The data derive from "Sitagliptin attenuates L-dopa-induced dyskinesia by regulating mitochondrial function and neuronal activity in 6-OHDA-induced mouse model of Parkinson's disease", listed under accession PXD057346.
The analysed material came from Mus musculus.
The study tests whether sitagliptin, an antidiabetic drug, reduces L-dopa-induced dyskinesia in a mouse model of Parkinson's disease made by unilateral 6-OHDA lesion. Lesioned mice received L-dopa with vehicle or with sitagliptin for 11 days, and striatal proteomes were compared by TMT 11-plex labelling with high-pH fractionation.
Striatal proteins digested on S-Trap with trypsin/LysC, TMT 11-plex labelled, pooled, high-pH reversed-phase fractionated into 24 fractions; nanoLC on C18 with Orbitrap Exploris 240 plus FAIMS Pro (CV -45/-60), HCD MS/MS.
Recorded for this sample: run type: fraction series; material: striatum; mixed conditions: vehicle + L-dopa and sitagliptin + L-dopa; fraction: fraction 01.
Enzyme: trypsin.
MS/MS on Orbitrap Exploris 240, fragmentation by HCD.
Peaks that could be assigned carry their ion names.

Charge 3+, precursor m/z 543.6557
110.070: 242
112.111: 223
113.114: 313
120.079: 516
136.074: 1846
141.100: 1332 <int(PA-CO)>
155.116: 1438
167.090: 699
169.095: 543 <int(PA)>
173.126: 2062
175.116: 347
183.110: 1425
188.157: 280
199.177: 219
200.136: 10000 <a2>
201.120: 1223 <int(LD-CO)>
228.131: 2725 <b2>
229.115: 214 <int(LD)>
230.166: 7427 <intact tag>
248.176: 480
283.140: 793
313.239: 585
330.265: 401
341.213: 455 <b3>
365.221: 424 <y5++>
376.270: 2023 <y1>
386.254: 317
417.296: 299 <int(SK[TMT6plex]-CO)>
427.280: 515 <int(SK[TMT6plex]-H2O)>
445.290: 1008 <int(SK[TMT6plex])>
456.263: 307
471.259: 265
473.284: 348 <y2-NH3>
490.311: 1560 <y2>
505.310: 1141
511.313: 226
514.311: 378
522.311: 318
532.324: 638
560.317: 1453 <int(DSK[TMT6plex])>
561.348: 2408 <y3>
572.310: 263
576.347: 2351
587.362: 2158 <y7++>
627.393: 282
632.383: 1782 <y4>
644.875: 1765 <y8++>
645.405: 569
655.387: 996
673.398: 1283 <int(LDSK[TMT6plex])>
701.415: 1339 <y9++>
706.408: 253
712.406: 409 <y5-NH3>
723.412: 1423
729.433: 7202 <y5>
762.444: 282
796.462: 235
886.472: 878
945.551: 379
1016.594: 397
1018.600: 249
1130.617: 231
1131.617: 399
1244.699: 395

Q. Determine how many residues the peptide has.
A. A total of 11 residues.

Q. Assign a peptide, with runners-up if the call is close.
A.
  NILDSK[TMT6plex]PAANK[TMT6plex] - 99%